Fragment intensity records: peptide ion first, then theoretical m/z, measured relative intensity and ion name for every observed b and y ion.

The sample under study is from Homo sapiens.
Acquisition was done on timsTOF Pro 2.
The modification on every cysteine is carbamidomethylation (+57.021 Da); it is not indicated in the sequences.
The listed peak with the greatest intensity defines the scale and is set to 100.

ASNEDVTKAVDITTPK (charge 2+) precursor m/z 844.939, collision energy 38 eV
mass=517.189, height=100 = b5
mass=273.119, height=88 = b3
mass=845.400, height=86 = b8
mass=616.257, height=74 = b6
mass=972.572, height=63 = y9
mass=674.372, height=53 = y6
mass=844.477, height=53 = y8
mass=1073.620, height=45 = y10
mass=773.440, height=29 = y7

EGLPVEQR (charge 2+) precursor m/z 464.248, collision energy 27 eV
mass=628.341, height=100 = y5
mass=531.289, height=28 = y4
mass=432.220, height=27 = y3
mass=741.425, height=9 = y6
mass=303.178, height=7 = y2
mass=798.447, height=5 = y7
mass=625.319, height=2 = b6
mass=300.155, height=2 = b3
mass=496.277, height=1 = b5

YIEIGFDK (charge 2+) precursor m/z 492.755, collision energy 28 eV
mass=821.440, height=100 = y7
mass=708.356, height=99 = y6
mass=579.314, height=51 = y5
mass=406.197, height=33 = b3
mass=466.230, height=31 = y4
mass=277.155, height=16 = b2
mass=409.208, height=16 = y3
mass=723.371, height=14 = b6
mass=262.140, height=13 = y2